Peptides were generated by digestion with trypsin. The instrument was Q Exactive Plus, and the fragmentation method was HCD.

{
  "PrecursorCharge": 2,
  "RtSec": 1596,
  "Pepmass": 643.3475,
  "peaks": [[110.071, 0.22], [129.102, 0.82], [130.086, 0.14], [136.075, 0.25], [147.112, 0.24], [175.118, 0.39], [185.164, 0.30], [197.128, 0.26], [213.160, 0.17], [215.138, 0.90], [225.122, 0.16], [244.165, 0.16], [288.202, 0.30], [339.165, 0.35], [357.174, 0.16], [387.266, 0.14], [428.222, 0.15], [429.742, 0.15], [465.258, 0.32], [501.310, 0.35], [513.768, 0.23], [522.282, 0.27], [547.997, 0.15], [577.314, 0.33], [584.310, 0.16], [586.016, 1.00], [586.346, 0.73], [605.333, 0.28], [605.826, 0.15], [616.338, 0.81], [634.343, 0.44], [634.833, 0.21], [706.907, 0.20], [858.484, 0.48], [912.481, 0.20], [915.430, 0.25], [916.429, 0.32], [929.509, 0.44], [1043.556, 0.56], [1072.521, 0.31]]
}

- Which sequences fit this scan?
  EINAK(gg)DNVLR
Reliability: 99%

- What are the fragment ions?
  175.118	y1
185.164	int VL-CO
213.160	int VL
215.138	a2
225.122	b2-H2O
288.202	y2
339.165	b3-H2O
357.174	b3
387.266	y3
428.222	int NAK(gg)
429.742	y6++
465.258	y7++
501.310	y4
513.768	y8-NH3++
522.282	y8++
616.338	y5
634.343	prec-H2O++
634.833	prec-NH3++
858.484	y6
912.481	y7-NH3
929.509	y7
1043.556	y8